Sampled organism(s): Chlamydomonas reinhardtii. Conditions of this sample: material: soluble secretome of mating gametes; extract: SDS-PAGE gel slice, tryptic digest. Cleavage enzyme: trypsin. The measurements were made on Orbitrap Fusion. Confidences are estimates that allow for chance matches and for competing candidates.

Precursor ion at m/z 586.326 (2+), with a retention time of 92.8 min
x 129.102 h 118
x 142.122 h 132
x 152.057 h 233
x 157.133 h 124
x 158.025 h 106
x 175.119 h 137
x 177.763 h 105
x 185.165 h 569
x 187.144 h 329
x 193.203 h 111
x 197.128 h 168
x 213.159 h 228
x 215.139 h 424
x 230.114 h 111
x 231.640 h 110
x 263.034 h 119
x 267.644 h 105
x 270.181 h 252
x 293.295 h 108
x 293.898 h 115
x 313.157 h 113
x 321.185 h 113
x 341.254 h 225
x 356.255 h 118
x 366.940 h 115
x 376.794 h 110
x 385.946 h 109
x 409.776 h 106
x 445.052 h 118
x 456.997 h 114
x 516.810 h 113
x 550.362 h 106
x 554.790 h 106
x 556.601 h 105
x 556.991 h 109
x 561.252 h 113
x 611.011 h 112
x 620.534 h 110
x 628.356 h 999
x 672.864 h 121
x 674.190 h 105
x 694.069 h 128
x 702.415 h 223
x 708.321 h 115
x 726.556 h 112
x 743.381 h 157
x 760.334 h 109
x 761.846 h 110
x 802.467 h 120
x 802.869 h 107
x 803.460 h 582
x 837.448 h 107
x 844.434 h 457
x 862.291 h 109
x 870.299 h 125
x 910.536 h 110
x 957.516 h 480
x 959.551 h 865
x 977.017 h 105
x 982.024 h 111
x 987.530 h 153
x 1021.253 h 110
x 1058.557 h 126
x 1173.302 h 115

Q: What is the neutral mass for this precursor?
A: From (m/z − 1.00728) × 2 we get 1170.637 Da.

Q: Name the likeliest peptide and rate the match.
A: LTLTDPWVAR
Assignment confidence: very strong, 99%
Alternative assignments: none close

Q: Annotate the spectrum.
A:
* 175.119 = y1
* 187.144 = a2
* 197.128 = b2-H2O
* 215.139 = b2
* 628.356 = y5
* 743.381 = y6
* 844.434 = y7
* 957.516 = y8
* 1058.557 = y9

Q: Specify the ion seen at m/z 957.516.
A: The signal at m/z 957.516 is annotated y8: the last 8 residues (LTDPWVAR), charge 1+.

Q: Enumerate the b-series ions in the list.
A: b2.

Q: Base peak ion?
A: The ion y5 gives the peak at m/z 628.356; it corresponds to the last 5 residues (PWVAR), charge 1+.

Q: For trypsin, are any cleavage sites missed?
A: It has none.